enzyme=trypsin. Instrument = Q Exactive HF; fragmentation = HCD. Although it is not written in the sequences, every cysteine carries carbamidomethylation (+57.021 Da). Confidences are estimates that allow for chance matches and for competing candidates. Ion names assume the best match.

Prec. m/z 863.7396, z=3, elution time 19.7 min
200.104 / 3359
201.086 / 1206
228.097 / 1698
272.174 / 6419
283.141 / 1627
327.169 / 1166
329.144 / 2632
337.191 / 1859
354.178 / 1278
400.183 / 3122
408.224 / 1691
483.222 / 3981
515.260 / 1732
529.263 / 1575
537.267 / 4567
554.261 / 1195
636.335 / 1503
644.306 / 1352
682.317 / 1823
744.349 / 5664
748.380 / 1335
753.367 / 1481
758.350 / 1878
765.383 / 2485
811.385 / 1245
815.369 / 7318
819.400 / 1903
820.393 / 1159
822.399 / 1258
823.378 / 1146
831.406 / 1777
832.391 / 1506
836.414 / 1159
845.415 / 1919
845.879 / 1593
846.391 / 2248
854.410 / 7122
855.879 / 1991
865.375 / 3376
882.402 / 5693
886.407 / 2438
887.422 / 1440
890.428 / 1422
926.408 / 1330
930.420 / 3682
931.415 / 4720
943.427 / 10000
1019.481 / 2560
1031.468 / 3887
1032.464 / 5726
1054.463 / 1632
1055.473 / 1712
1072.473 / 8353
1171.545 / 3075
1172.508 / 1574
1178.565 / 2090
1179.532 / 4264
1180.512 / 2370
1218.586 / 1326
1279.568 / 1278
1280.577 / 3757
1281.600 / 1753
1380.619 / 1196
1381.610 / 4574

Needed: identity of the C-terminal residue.
Arginine, written R.

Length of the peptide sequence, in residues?
Residue count: 26.

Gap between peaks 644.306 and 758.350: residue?
Observed difference: 114.044. Matching residue: asparagine (N). Residue mass: 114.043.

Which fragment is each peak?
* 272.174 = y2
* 515.260 = y4
* 644.306 = y5
* 758.350 = y6
* 815.369 = y7
* 886.407 = y8
* 943.427 = y9
* 1072.473 = y10
* 1171.545 = y11
* 854.410 = y17²⁺
* 200.104 = b2
* 329.144 = b3
* 400.183 = b4
* 554.261 = b6
* 682.317 = b7
* 753.367 = b8
* 882.402 = b9
* 1218.586 = b13
* 926.408 = y9-NH3
* 1054.463 = y10-H2O
* 865.375 = b9-NH3
* 283.141 = int(PGQ)
* 337.191 = int(PPAA)
* 354.178 = int(APGQ)
* 408.224 = int(PPAAA)
* 483.222 = int(PGQAE)
* 537.267 = int(PPAAAE)
* 1055.473 = y10-H2O iso1

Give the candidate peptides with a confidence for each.
AQEAPGQAEPPAAAEVQ(deam)GAGNENEPR (99%)

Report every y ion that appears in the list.
y2, y4, y5, y6, y7, y8, y9, y10, y11 and y17.